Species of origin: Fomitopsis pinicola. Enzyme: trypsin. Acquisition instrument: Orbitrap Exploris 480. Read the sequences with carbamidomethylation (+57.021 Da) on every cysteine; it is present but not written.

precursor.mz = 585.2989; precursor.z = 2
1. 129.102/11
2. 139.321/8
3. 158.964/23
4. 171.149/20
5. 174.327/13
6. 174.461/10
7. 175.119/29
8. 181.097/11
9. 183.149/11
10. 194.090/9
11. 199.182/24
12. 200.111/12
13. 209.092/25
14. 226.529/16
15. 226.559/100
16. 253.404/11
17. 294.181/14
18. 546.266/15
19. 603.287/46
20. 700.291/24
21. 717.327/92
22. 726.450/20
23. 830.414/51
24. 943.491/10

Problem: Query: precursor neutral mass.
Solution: Taking the proton mass 1.00728 off the m/z and then multiplying by 2 gives 1168.583 Da.

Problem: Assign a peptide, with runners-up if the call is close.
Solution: EPIINGGGQER [confident]

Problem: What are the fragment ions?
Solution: 175.119 is y1, 209.092 is b2-H2O, 546.266 is y5, 603.287 is y6, 700.291 is y7-NH3, 717.327 is y7, 830.414 is y8, 943.491 is y9

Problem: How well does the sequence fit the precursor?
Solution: The mass error is -0.3 ppm, as the calculated m/z is 585.2991.

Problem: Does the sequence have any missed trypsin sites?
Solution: There are none.